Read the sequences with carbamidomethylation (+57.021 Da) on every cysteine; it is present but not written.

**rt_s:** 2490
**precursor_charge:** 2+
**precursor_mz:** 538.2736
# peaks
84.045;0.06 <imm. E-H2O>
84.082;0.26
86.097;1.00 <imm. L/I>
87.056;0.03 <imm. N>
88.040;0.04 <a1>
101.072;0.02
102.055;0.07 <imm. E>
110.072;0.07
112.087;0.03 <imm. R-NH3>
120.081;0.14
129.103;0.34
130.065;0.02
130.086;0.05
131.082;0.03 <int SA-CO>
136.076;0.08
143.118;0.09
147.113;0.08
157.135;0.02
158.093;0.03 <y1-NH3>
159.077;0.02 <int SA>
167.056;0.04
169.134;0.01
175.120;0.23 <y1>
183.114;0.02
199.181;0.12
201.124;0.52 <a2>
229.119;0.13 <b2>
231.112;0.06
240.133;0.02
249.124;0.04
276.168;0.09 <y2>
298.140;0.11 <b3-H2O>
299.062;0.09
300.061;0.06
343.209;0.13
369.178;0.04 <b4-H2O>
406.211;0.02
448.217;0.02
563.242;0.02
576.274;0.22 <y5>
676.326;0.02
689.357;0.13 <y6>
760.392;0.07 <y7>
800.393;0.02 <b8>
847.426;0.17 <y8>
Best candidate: DLSALGNETR
P(correct): 99%
Modifications: none; Elemental formula: C43H74N14O18; Precursor error: +1.9 ppm; Intensity explained: 62%; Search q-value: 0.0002

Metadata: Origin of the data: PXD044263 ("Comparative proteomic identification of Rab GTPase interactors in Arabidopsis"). The specimen is from Arabidopsis thaliana. Sample conditions: strain: Col-0; material: roots; treatment: naphthyl acetic acid; dose: 5 µM; time: 3 days after treatment (17 days growth); medium: 0.3x Murashige and Skoog, 1% sucrose, liquid; extract: anti-GFP co-immunoprecipitation of crosslinked microsomes. Digestion was done with trypsin. Recorded on Q Exactive.